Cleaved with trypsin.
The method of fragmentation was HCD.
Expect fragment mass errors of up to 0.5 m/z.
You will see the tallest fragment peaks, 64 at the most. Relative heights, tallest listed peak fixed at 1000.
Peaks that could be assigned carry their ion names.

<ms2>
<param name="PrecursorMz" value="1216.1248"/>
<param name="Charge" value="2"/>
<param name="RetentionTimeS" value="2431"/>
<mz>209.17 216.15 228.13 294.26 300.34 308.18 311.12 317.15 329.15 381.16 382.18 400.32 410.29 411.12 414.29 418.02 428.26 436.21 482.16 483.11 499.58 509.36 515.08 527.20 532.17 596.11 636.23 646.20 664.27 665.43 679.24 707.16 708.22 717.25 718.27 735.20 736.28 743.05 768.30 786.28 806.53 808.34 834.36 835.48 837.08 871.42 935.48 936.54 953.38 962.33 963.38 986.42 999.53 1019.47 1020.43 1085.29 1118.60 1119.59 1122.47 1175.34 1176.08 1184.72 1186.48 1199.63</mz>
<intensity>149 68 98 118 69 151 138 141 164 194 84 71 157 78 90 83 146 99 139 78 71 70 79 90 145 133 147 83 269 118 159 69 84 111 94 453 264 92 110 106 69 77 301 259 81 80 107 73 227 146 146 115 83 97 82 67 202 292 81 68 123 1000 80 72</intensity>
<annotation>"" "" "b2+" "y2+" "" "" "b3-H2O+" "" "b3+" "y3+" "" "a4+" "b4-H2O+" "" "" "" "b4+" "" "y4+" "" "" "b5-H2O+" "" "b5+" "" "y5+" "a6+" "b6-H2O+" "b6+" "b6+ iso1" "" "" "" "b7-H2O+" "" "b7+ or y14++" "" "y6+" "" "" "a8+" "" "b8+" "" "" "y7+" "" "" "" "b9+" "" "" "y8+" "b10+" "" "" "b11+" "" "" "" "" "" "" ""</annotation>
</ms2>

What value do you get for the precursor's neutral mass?
In daltons, 2430.235, from (m/z − 1.00728) × 2.

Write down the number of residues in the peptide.
It contains 23 residues.

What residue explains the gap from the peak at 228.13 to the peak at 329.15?
The step is 101.02; threonine (T) has residue mass 101.05 and matches it.

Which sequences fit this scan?
LNTVVHAVQGVGASVQQFNTSM[Oxidation]K
Match confidence: 99%

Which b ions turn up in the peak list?
b2, b3, b4, b5, b6, b8, b9, b10 and b11.